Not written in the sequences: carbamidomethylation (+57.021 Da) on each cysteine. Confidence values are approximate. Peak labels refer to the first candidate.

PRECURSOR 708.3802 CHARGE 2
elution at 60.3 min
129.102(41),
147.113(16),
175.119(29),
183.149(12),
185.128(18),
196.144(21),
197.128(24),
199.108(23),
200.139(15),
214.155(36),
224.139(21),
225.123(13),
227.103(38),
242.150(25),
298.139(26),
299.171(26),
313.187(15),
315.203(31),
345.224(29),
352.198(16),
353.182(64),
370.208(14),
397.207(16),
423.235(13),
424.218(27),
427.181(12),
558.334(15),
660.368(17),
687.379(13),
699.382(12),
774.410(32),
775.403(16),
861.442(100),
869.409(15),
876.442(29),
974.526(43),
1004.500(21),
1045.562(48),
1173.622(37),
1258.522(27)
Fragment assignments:
175.119: y1 +R
558.334: y5
687.379: y6 +E
774.410: y7 +S
861.442: y8 +S
974.526: y9 +L
1045.562: y10 +A
1173.622: y11 +Q
242.150: b2 +QL
370.208: b3 +Q
224.139: b2-H2O
225.123: b2-NH3
352.198: b3-H2O
353.182: b3-NH3
423.235: b4-H2O
424.218: b4-NH3
214.155: a2
185.128: int AL
313.187: int LQA
Peptide: QLQALSSELAQAR with an M+1 precursor [fairly high]
PTMs: none
Elemental formula: C59H103N19O21
Calculated mass: 1413.7576 Da
Measured neutral mass: 1414.746 Da (M+1 peak)
Residues whose order the peaks leave open: Q1-L2, L9-A12

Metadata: Organism of origin: Homo sapiens. Recorded for this sample: clinical group: histologically normal; time: adult; material: CD8+ T cells; extract: SDS-PAGE gel protein fractionation; method: gel fractionation, LTQ Orbitrap Elite; fraction: 10. Peptides were generated by digestion with trypsin. The method of fragmentation was HCD.